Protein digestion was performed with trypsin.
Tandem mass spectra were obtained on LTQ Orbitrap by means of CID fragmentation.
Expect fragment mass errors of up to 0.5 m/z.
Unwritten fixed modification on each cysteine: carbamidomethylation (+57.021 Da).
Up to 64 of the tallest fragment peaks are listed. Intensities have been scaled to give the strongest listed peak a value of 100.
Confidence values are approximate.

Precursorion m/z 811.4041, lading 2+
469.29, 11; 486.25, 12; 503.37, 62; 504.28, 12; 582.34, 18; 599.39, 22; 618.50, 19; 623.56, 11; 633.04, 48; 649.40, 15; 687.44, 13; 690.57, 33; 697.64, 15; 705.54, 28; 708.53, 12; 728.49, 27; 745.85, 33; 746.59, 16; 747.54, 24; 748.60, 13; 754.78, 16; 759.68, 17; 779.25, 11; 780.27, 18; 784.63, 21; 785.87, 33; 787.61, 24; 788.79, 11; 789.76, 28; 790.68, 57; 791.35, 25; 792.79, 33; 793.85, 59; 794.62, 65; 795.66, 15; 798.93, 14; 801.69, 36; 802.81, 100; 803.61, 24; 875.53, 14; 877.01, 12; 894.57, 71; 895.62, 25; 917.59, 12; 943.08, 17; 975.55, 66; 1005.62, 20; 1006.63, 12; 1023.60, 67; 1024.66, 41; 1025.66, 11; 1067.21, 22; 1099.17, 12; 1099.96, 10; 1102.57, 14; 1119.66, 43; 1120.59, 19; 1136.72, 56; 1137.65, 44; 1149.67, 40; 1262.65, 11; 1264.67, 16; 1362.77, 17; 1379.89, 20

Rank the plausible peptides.
NQDKLEFEDGSVLK
Posterior probability: 99%

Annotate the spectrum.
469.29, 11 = b(4)-NH3; 486.25, 12 = b(4); 503.37, 62 = y(5); 504.28, 12 = y(5) isotope; 582.34, 18 = b(5)-NH3; 599.39, 22 = b(5); 618.50, 19 = y(6); 623.56, 11 = ?; 633.04, 48 = y(11)++; 649.40, 15 = ?; 687.44, 13 = ?; 690.57, 33 = y(12)++; 697.64, 15 = ?; 705.54, 28 = ?; 708.53, 12 = ?; 728.49, 27 = b(6); 745.85, 33 = ?; 746.59, 16 = ?; 747.54, 24 = y(7); 748.60, 13 = y(7) isotope; 754.78, 16 = y(13)++; 759.68, 17 = ?; 779.25, 11 = ?; 780.27, 18 = ?; 784.63, 21 = ?; 785.87, 33 = ?; 787.61, 24 = ?; 788.79, 11 = ?; 789.76, 28 = ?; 790.68, 57 = ?; 791.35, 25 = ?; 792.79, 33 = ?; 793.85, 59 = ?; 794.62, 65 = ?; 795.66, 15 = ?; 798.93, 14 = ?; 801.69, 36 = ?; 802.81, 100 = parent-H2O++; 803.61, 24 = ?; 875.53, 14 = b(7); 877.01, 12 = ?; 894.57, 71 = y(8); 895.62, 25 = y(8) isotope; 917.59, 12 = ?; 943.08, 17 = ?; 975.55, 66 = ?; 1005.62, 20 = y(9)-H2O; 1006.63, 12 = ?; 1023.60, 67 = y(9); 1024.66, 41 = y(9) isotope; 1025.66, 11 = ?; 1067.21, 22 = ?; 1099.17, 12 = ?; 1099.96, 10 = ?; 1102.57, 14 = b(9)-NH3; 1119.66, 43 = b(9); 1120.59, 19 = b(9) isotope; 1136.72, 56 = y(10); 1137.65, 44 = y(10) isotope; 1149.67, 40 = ?; 1262.65, 11 = ?; 1264.67, 16 = y(11); 1362.77, 17 = b(12); 1379.89, 20 = y(12)

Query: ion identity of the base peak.
The peak at m/z 802.81 comes from parent-H2O++, that is, the whole peptide after loss of water.